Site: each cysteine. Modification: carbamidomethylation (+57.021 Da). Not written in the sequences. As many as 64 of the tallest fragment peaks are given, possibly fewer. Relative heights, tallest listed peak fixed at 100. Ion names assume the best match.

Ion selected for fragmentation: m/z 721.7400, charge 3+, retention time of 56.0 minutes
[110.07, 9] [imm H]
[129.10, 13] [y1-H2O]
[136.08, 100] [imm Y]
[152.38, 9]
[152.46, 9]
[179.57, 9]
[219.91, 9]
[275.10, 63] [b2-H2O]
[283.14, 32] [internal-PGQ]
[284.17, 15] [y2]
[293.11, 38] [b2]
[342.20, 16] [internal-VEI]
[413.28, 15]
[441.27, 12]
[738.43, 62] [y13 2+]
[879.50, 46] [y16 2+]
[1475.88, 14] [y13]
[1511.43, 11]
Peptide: [Acetyl]-SYIPGQPVTAVVQRVEIHK, tentative, 60%
Measured neutral mass: 2162.198 Da

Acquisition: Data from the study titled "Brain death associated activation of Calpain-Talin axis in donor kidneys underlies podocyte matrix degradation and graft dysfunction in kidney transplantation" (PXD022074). The sample analysed here came from Homo sapiens. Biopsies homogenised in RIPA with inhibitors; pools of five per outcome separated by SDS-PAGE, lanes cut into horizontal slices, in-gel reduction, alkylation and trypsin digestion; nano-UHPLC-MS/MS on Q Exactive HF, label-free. The sample: run type: fraction series; material: kidney cortex biopsy, pooled; fraction: gel slice 23. Proteins were subjected to digestion with trypsin. Data were collected on Q Exactive HF.